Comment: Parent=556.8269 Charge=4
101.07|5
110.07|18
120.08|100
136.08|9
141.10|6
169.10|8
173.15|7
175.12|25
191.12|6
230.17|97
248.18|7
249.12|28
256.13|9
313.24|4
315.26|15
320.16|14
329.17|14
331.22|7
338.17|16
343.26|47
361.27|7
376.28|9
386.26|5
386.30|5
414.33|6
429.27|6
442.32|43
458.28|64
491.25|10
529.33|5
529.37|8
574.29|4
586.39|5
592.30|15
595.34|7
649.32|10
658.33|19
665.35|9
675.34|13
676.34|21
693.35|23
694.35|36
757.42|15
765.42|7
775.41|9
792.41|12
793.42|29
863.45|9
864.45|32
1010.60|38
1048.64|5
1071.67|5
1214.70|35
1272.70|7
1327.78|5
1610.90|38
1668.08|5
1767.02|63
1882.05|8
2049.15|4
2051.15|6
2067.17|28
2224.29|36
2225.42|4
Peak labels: 175.12 [y1] | 1010.60 [y6] | 1272.70 [y8] | 1767.02 [y10] | 1882.05 [y11] | 343.26 [b1] | 458.28 [b2] | 595.34 [b3] | 1214.70 [b6] | 1327.78 [b7] | 586.39 [y3-NH3] | 315.26 [a1] | 2224.29 [precursor] | 757.42 [internal DHK[TMT6plex]F] | 110.07 [immonium H] | 120.08 [immonium F] | 136.08 [immonium Y] | 230.17 [cleaved tag]
Shortlist: {"[TMT6plex]-LDHK[TMT6plex]FDLMYAK[TMT6plex]R": 0.99}
Modified residues: a TMT 6/10/11-plex tag on the N-terminus, a TMT 6/10/11-plex tag on K4 and a TMT 6/10/11-plex tag on K11
Molecular formula: C94[13C]12H169N22[15N]3O24S
Monoisotopic mass: 2223.2807 Da
Error: -1.0 ppm
Backbone bonds with an ion: 7 of 11
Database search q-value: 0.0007
Observed mass: 2223.278 Da
Residues the ladder does not order: F5-D6, M8-K11

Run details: Sample source (organism): Homo sapiens. Recorded for this sample: strain: iPSC line with NKX2-1 GFP and SFTPC tdTomato reporters; material: iPSC-derived alveolar epithelial type 2 cells; genotype: doxycycline-inducible KRAS G12D in AAVS1; extract: whole proteome; tmt mix: doxycycline vs vehicle. Proteolytic enzyme: trypsin. Analysis was carried out on Q Exactive HF-X. The peak lists were processed by MaxQuant, which moves fragments of known charge to their 1+ m/z.